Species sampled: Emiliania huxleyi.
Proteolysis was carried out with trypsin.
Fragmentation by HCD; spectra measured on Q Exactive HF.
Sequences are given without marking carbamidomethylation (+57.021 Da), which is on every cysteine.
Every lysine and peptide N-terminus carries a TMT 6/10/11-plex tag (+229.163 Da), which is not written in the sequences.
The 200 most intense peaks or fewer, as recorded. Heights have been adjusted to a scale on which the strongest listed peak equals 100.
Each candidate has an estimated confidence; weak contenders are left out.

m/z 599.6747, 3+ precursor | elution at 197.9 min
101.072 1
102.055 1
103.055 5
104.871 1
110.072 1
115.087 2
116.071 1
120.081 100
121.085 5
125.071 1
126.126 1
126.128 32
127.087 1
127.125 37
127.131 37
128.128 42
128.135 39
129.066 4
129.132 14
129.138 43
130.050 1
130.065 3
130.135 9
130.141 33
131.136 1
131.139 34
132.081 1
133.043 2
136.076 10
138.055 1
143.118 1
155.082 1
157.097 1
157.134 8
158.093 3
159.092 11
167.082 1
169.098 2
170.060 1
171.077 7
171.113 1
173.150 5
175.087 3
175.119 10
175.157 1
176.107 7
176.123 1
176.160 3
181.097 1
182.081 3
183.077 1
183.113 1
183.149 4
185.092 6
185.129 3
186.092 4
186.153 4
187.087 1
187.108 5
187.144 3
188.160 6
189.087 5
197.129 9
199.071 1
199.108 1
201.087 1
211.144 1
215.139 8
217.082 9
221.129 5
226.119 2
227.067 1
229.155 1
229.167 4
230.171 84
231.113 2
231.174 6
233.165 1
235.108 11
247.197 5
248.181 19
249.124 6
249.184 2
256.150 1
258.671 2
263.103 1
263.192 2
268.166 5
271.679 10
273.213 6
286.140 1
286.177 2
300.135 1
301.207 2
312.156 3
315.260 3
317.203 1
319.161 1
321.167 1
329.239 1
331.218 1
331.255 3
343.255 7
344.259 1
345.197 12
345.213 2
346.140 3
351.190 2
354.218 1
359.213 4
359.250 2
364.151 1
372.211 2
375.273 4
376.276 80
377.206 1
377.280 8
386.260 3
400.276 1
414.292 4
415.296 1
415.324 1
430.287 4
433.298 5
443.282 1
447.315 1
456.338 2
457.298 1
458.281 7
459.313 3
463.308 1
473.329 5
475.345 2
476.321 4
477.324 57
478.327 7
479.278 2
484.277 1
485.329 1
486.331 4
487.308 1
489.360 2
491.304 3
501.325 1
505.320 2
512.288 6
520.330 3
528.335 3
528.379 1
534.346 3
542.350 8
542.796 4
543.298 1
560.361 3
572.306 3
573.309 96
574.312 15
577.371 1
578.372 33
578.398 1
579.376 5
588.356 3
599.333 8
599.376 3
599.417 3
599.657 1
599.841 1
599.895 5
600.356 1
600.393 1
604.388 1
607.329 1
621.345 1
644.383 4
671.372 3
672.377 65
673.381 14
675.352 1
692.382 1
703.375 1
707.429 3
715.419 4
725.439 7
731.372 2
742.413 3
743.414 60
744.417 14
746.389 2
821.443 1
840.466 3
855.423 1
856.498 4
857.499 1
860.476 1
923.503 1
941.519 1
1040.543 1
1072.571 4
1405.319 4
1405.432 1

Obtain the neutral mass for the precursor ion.
By the relation M = (m/z − 1.00728) × 3, M is 1796.002 Da.

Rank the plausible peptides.
DLDVAITDFTTK - high

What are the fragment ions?
imm(F): 120.081
b3: 573.309
whole tag: 230.171
y1: 376.276
b4: 672.377
b5: 743.414
y2: 477.324
tag reporter: 129.138
tag reporter: 128.128
tag reporter: 128.135
tag reporter: 127.131
tag reporter: 127.125
tag reporter: 131.139
tag reporter: 130.141
y3: 578.372
tag reporter: 126.128
b3 isotope: 574.312
tag reporter: 129.132
b5 isotope: 744.417
b4 isotope: 673.381
b1: 345.197
int. DF-CO: 235.108
int. IT-H2O: 197.129
tag reporter: 130.135
int. TD: 217.082
y1 isotope: 377.280
int. IT: 215.139
int. AI-CO: 157.134
y2 isotope: 478.327
b2: 458.281
y4: 725.439
whole tag isotope: 231.174
int. FT: 249.124
y3 isotope: 579.376
imm(F) isotope: 121.085
int. FT-CO: 221.129
int. AIT-H2O: 268.166
int. TD-CO: 189.087
b6: 856.498
b8: 1072.571
a4: 644.383
a2: 430.287
a5: 715.419
y5: 840.466
int. TDF-H2O: 346.140
int. AI: 185.129
y4-H2O: 707.429
y3-H2O: 560.361
int. IT-CO: 187.144
y2-H2O: 459.313
int. FT-H2O: 231.113
int. AIT: 286.177
y1-NH3: 359.250
int. TDF: 364.151
int. TD-H2O: 199.071
int. VA-CO: 143.118
y6: 941.519
tag reporter: 131.136
a1: 317.203
int. DVA: 286.140
int. VA: 171.113
b6 isotope: 857.499
tag reporter: 126.126
y4-H2O++: 354.218
int. DF: 263.103
y6-H2O: 923.503

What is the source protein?
ATP synthase subunit d, mitochondrial (EHUX00137_LOCUS23040, A0A7S3SNA4), residues 32 to 43 (other genes whose proteins hold it: 1).

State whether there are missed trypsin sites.
No, none.

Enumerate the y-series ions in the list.
y1, y2, y3, y4, y5 and y6.

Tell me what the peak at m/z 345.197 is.
That's b1 at m/z 345.197, in other words the first residue (D), charge 1+.